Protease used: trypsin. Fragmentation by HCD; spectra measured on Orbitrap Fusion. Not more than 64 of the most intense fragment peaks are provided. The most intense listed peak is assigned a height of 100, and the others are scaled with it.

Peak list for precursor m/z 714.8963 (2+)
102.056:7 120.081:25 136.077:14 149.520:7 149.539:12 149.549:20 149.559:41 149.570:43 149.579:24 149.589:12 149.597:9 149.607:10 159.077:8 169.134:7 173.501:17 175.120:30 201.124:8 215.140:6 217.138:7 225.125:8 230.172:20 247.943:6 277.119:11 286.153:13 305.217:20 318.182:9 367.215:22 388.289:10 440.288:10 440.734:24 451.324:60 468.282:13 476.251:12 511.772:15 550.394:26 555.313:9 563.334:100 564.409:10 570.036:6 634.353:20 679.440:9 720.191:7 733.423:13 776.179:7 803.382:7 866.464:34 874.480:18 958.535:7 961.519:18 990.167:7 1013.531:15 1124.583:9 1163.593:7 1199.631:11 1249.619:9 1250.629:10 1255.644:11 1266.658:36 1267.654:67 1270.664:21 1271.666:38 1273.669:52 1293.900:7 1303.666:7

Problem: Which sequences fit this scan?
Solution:
1. [TMTpro]-YSPVDFLQR (prob. 99%)

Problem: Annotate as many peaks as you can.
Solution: [(120.08, "immonium F"), (136.08, "immonium Y"), (175.12, "y1"), (286.15, "y2-NH3"), (305.22, "tag ion"), (440.29, "a1"), (468.28, "b1"), (555.31, "b2"), (563.33, "y4"), (634.35, "b3-H2O"), (733.42, "b4-H2O"), (866.46, "b5"), (874.48, "y7"), (961.52, "y8"), (1013.53, "b6")]

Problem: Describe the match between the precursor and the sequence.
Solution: Taking 714.8940 as the calculated m/z, the error equals +3.3 ppm.

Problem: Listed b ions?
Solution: b1, b2, b5 and b6.

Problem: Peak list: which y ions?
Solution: y1, y4, y7 and y8.

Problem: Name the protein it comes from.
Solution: Elongation factor-like GTPase 1 (Efl1, Q8C0D5), residues 529 to 537.